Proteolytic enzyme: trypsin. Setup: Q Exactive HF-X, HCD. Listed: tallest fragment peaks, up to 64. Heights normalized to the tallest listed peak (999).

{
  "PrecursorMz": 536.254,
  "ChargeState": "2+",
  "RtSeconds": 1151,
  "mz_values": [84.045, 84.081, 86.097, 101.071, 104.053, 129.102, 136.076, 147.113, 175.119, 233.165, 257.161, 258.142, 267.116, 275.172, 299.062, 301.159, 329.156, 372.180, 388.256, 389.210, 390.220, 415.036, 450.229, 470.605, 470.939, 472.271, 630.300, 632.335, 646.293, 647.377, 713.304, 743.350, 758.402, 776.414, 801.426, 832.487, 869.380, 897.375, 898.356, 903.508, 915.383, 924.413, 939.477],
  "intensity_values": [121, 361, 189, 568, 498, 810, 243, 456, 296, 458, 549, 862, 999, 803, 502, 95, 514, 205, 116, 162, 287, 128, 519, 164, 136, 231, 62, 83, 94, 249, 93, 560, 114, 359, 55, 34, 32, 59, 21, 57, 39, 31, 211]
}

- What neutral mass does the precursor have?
  The value is 1070.493 Da, the product of (m/z − 1.00728) and 2.

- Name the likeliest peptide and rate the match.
    GDRPPCSPSR [0.99]

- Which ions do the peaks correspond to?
  * 175.119 = y1
* 301.159 = a3
* 329.156 = b3
* 372.180 = y7++
* 450.229 = y8++
* 646.293 = y6
* 713.304 = b7
* 743.350 = y7

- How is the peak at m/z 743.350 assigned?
  The ion at m/z 743.350 is y7, corresponding to the last 7 residues (PPCSPSR), charge 1+.

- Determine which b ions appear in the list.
  b3 and b7.

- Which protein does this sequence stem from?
  Polypyrimidine tract-binding protein 3 (Ptbp3, Q8BHD7), residues 21 to 30.

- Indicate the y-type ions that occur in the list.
  y1, y6, y7 and y8.